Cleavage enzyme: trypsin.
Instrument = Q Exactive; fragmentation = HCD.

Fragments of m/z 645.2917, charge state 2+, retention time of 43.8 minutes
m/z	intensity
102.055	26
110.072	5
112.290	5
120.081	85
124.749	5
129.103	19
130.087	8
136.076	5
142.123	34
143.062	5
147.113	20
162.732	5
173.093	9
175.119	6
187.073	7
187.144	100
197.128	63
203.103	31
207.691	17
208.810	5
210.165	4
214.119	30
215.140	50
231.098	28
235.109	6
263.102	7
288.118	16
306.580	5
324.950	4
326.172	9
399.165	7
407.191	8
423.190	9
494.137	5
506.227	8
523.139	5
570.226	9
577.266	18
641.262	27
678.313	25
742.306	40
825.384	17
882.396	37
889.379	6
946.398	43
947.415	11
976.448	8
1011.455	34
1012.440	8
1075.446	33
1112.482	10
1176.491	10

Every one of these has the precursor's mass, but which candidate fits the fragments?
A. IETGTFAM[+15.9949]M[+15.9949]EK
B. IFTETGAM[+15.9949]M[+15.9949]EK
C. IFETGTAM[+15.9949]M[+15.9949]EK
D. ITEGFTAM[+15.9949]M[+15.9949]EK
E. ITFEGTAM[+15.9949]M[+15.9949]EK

D fits best.

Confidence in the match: 0.99
Labelled peaks: {"147.113": "y1", "423.190": "y3", "570.226": "y4", "641.262": "y5", "742.306": "y6", "889.379": "y7", "946.398": "y8", "1075.446": "y9", "1176.491": "y10", "215.140": "b2", "129.103": "y1-H2O", "130.087": "y1-NH3", "506.227": "y4-CH4SO", "577.266": "y5-CH4SO", "678.313": "y6-CH4SO", "825.384": "y7-CH4SO", "882.396": "y8-CH4SO", "197.128": "b2-H2O", "326.172": "b3-H2O", "187.144": "a2", "173.093": "int. TA", "187.073": "int. EG", "203.103": "int. TE-CO", "231.098": "int. TE", "288.118": "int. TEG", "102.055": "imm. E", "120.081": "imm. F"}